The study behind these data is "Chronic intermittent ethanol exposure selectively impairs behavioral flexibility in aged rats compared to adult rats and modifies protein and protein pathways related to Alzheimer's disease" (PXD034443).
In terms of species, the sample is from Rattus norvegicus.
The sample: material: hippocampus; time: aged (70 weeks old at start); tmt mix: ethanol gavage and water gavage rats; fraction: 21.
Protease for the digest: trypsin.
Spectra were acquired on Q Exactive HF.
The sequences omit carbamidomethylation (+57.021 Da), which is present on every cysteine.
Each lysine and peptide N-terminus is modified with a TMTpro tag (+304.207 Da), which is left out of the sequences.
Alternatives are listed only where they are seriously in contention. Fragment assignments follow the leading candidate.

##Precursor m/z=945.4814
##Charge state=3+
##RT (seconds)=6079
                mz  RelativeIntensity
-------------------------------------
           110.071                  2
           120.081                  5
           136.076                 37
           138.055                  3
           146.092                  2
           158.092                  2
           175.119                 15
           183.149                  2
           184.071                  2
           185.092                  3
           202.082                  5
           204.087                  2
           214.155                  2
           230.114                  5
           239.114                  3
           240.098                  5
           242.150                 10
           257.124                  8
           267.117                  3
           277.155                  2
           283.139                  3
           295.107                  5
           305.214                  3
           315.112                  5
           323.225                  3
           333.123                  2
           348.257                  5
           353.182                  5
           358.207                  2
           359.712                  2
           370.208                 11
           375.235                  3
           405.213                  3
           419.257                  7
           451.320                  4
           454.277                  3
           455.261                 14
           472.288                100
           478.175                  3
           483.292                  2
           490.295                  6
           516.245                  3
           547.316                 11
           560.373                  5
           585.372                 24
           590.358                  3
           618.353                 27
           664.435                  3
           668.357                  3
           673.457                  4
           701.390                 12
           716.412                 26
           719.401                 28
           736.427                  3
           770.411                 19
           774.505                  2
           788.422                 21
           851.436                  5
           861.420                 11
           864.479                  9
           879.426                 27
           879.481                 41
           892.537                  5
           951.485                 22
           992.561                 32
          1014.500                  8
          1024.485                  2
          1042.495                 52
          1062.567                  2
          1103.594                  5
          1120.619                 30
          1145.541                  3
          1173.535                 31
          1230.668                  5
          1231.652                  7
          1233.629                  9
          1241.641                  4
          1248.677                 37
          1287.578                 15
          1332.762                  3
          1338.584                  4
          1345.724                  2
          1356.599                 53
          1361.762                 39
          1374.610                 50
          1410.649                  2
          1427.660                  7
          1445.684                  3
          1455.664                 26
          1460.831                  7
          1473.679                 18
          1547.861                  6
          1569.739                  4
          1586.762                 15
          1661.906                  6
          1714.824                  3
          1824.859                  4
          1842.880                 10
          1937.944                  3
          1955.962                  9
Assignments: y1 +R 175.119; y3 +SI 375.235; y4 +P 472.288; y5 +I 585.372; y6 +M 716.412; y7 +Y 879.481; y8 +L 992.561; y9 +Q 1120.619; y10 +Q 1248.677; y11 +I 1361.762; y12 +V 1460.831; y13 +S 1547.861; y14 +N 1661.906; b1 +N 419.257; b2 +A 490.295; b3 +G 547.316; b4 +A 618.353; b5 +T 719.401; b6 +C 879.426; b7 +Y 1042.495; b8 +M 1173.535; b9 +N 1287.578; b10 +S 1374.610; b11 +V 1473.679; b12 +I 1586.762; b13 +Q 1714.824; b14 +Q 1842.880; b15 +L 1955.962; y1-NH3 158.092; y3-NH3 358.207; y4-H2O 454.277; y4-NH3 455.261; y9-NH3 1103.594; y10-H2O 1230.668; y10-NH3 1231.652; b5-H2O 701.390; b6-H2O 861.420; b7-H2O 1024.485; b10-H2O 1356.599; b11-H2O 1455.664; b12-NH3 1569.739; b14-H2O 1824.859; b15-H2O 1937.944; a4 590.358; a6 851.436; a7 1014.500; a8 1145.541; a11 1445.684; internal NS-H2O 184.071; internal PS 185.092; internal NS 202.082; internal IQ-CO 214.155; internal GAT 230.114; internal IQ 242.150; internal QQ 257.124; internal LY 277.155; internal ATC-H2O 315.112; internal ATC 333.123; internal IQQ 370.208; internal QLY 405.213; internal IQQL 483.292; Y immonium 136.076; cleaved tag 305.214
Interpretation: NAGATCYMNSVIQQLYMIPSIR (high)
Modifications: only the fixed ones | Monoisotopic mass: 2833.4250 Da | Mass error: -0.9 ppm | Intensity explained: 83% | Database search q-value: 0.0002 | Neutral mass: 2833.422 Da | Order taken from the database: S20-I21